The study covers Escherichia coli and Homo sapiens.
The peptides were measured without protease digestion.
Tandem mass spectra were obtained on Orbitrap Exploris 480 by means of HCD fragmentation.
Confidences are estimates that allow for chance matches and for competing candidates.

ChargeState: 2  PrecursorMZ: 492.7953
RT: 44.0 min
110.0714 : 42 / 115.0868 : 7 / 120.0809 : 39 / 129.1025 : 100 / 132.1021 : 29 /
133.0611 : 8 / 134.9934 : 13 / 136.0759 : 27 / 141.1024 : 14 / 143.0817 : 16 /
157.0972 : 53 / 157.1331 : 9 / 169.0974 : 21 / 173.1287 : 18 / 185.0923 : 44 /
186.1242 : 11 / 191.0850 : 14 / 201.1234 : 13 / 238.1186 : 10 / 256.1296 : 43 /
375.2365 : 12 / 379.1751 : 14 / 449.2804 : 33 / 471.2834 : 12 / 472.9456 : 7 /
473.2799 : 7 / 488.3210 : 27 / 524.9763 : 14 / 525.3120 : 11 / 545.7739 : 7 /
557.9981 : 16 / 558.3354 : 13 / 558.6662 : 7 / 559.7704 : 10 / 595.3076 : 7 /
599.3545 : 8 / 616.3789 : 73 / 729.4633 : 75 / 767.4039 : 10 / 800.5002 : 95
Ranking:
1. SPALQIRTV	99%
Elemental formula: C43H77N13O13 | Monoisotopic mass: 983.5764 Da | Intensity explained: 53% | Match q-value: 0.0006 | Neutral mass: 983.576 Da | Residues whose order the peaks leave open: R7-V9
Marked peaks: y3 (375.2365); y4 (488.3210); y5 (616.3789); y6 (729.4633); y7 (800.5002); y8 2+ (449.2804); b2 (185.0923); b3 (256.1296); y2-H2O (201.1234); y5-NH3 (599.3545); b3-H2O (238.1186); a2 (157.0972); internal PA-CO (141.1024); internal PA (169.0974)